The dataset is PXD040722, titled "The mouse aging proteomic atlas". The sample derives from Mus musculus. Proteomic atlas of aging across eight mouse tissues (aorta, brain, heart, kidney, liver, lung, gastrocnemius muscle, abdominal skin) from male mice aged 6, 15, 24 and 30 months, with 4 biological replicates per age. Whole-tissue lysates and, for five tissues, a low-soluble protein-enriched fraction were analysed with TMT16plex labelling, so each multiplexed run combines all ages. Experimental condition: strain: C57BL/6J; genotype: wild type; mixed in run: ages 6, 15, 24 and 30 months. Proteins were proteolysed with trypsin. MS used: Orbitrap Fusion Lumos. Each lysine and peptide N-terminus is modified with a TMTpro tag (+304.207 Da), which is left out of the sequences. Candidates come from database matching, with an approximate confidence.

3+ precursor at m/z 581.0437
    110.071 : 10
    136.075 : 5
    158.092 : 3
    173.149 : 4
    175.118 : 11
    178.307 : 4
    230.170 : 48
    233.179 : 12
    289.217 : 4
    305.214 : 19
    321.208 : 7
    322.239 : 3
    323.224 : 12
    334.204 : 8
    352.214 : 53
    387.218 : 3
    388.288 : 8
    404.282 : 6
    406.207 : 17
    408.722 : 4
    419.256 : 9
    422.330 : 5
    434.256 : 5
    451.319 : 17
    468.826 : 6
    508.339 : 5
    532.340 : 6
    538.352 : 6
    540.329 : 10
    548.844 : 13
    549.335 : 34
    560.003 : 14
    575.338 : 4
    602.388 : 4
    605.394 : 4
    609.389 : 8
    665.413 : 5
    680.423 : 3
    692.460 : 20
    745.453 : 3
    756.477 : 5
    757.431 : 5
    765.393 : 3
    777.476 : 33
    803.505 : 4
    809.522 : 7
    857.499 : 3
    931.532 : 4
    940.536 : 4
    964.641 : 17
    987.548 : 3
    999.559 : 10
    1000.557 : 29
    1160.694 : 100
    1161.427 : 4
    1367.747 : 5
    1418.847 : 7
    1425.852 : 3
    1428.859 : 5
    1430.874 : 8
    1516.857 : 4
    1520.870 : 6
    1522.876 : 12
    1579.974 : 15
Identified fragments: 305.21 [tag ion]; 419.26 [b1]; 451.32 [y1]; 532.34 [b2]; 538.35 [y2]; 602.39 [b6++]; 605.39 [y6++]; 609.39 [y3]; 680.42 [y4]; 777.48 [y5]; 964.64 [b3]
Proposed peptides:
1. NLKPAASK (fairly high, 90%)
Mass error: +0.8 ppm; Matched intensity: 18%; Species: Mus musculus; Precursor neutral mass: 1740.109 Da